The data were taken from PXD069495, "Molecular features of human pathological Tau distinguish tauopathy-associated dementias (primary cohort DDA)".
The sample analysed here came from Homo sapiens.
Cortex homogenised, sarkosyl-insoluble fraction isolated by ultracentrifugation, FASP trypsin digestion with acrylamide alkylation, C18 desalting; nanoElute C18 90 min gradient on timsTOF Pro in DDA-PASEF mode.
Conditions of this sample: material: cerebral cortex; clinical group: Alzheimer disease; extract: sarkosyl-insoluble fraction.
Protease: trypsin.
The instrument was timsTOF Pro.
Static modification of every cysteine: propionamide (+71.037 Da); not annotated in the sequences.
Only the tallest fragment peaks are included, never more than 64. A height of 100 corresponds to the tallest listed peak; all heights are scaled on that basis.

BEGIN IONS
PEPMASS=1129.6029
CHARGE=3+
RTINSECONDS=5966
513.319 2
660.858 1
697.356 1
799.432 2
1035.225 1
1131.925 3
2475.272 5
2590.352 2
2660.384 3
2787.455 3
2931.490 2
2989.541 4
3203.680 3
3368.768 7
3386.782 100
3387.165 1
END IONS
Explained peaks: 2475.272 is y23 | 2787.455 is y26 | 2931.490 is y28 | 799.432 is b9 | 3386.782 is precursor
ID: LATLGGSQALGLDGEIGNFEVGKEFDAILINPK (prob. 0.60); alternatively something else (prob. 0.40)
Precursor neutral mass: 3385.787 Da